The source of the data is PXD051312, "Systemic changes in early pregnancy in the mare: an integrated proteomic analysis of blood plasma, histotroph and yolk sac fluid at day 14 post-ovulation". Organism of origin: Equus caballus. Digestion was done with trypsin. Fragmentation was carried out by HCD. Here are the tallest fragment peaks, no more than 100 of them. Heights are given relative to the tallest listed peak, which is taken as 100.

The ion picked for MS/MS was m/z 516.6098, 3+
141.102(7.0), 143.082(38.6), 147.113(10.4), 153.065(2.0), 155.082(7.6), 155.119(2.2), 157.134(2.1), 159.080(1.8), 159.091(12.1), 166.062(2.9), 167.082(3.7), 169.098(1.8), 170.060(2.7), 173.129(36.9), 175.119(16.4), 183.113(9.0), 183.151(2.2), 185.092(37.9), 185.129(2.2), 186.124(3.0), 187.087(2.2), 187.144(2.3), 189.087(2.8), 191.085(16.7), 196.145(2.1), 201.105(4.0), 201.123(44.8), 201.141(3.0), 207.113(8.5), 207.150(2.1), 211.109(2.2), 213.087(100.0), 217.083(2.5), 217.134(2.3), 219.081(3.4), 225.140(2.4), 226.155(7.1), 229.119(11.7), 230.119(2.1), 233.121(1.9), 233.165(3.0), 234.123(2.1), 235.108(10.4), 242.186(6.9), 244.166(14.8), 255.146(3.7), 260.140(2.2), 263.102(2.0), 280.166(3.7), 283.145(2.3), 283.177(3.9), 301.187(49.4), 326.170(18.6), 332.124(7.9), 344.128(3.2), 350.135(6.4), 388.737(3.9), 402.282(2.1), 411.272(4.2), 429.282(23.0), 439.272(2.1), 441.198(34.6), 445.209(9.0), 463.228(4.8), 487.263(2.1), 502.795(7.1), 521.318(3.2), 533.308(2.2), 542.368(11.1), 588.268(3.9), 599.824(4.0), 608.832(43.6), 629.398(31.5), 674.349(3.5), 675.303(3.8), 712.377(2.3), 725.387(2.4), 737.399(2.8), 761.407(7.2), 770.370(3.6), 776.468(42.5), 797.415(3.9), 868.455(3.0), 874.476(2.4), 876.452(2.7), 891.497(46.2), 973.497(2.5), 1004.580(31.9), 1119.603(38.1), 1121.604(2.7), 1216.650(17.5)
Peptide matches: {"ISMPDLDFSLKGPK": 0.99}
Mods: none
Formula: C70H114N16O21S
Calculated monoisotopic mass: 1546.8065 Da
Mass error: +0.7 ppm
Intensity explained: 79%
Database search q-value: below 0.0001
Taxon: Equus caballus
Order not shown by the fragments: I1-S2
Ions assigned: {"147.11": "y1", "155.08": "int GP", "173.13": "a2", "183.11": "b2-H2O", "185.09": "int PD-CO", "186.12": "int KG", "191.09": "int SM-CO", "201.12": "b2", "207.11": "int FS-CO", "213.09": "int PD", "219.08": "int SM", "226.16": "y2-H2O", "229.12": "int DL", "235.11": "int FS", "242.19": "int LK", "244.17": "y2", "263.10": "int DF", "283.18": "y3-H2O", "301.19": "y3", "326.17": "int PDL", "332.12": "int DFS-H2O", "344.13": "int MPD", "350.14": "int DFS", "388.74": "y7^2+", "411.27": "y4-H2O", "429.28": "y4", "441.20": "int PDLD", "502.80": "y9^2+", "542.37": "y5", "588.27": "int PDLDF", "599.82": "y11-H2O^2+", "608.83": "y11^2+", "629.40": "y6", "674.35": "y12^2+", "675.30": "int PDLDFS", "776.47": "y7", "874.48": "y8-NH3", "891.50": "y8", "1004.58": "y9", "1119.60": "y10", "1216.65": "y11"}